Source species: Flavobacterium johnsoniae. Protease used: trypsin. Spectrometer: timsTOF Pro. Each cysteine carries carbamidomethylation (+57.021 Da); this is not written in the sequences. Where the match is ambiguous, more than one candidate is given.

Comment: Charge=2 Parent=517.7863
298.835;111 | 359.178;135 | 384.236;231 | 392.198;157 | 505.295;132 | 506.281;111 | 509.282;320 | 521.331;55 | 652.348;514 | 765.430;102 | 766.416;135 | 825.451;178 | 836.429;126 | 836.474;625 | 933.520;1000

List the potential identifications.
  TPALFINMK (firm, 99%)

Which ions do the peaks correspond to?
mz,ion
392.198,y3
509.282,precursor-NH3^2
652.348,y5
765.430,y6
836.474,y7
933.520,y8

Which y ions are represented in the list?
y3, y5, y6, y7 and y8.

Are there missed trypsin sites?
Missed sites: 0.

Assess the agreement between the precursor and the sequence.
The deviation from the calculated m/z of 517.7888 is -4.8 ppm.

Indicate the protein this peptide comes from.
Outer membrane protein beta-barrel domain-containing protein (SAMN05444388_101417, O30488), residues 141 to 149; it is shared, with other genes numbering 4.